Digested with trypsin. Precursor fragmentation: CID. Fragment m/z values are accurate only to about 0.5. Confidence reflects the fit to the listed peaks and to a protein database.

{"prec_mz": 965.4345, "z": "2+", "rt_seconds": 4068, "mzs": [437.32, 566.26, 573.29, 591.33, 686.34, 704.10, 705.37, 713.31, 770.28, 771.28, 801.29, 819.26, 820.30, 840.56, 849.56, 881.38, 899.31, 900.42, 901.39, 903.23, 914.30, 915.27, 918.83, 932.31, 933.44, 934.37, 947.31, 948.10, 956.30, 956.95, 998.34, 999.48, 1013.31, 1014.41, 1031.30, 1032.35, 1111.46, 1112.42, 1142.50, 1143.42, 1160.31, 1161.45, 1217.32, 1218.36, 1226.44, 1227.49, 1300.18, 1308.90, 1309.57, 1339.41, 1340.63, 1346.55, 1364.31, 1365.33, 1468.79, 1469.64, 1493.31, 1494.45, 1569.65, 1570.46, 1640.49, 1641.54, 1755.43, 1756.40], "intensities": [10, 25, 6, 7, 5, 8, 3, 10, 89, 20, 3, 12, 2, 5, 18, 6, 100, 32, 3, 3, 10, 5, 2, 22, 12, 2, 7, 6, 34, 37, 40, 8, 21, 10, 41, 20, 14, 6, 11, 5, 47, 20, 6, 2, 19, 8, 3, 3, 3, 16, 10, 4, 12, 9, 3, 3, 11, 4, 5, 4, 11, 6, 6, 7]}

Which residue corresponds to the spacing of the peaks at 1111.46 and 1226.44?
A residue mass of 115.03, that of aspartate (D), matches the observed gap of 114.98.

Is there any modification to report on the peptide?
Yes, oxidation on M12.

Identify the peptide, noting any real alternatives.
TMQTELDLVEGM[+15.9949]EFDR, 99%

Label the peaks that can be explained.
m/z 899.31: y7+
m/z 770.28: y6+
m/z 1160.31: b10+
m/z 1031.30: b9+
m/z 998.34: y8+
m/z 956.30: precursor-H2O++
m/z 900.42: y7+ isotope
m/z 566.26: y4+
m/z 932.31: b8+
m/z 1013.31: b9-H2O+
m/z 1032.35: b9+ isotope
m/z 1161.45: b10+ isotope
m/z 771.28: y6+ isotope
m/z 1226.44: y10+
m/z 849.56: y14++
m/z 1339.41: y11+
m/z 1111.46: y9+
m/z 819.26: b7+
m/z 933.44: b8+ isotope
m/z 1364.31: b12+
m/z 1142.50: b10-H2O+
m/z 1640.49: b14+
m/z 1493.31: b13+
m/z 914.30: b8-H2O+
m/z 713.31: y5+
m/z 437.32: y3+
m/z 1365.33: b12+ isotope
m/z 704.10: b6+
m/z 1227.49: y10+ isotope
m/z 999.48: y8+ isotope
m/z 591.33: b5+
m/z 1217.32: b11+
m/z 1641.54: b14+ isotope
m/z 1112.42: y9+ isotope
m/z 881.38: y7-H2O+
m/z 573.29: b5-H2O+
m/z 686.34: b6-H2O+
m/z 1569.65: y13+
m/z 1570.46: y13+ isotope
m/z 1494.45: b13+ isotope
m/z 1346.55: b12-H2O+
m/z 801.29: b7-H2O+
m/z 820.30: b7+ isotope
m/z 1218.36: b11+ isotope